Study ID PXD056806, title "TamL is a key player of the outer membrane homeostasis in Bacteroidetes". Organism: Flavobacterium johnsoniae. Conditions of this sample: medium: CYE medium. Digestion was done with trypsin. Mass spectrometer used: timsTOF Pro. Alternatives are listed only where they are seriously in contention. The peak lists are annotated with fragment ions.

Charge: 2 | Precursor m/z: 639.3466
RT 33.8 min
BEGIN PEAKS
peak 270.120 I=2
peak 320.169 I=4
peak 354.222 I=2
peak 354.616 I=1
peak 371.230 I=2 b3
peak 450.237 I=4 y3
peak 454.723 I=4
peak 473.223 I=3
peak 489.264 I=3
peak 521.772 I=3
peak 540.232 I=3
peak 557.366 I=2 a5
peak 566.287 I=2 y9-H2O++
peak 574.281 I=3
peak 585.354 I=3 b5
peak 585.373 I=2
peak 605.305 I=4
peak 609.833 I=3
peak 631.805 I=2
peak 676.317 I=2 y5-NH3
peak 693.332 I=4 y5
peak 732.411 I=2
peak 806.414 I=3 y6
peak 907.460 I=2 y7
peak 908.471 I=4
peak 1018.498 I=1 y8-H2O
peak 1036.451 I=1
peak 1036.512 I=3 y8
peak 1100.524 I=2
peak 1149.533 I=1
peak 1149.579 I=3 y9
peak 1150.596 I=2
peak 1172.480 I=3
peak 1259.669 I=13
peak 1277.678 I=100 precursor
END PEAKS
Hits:
- KLETIENQFR (confidence 90%)
PTMs: none
Error: +0.9 ppm
Bond coverage: 6 of 9
Source protein: Hypothetical lipoprotein (Fjoh_2993, A5FFK2)
Location: 35-44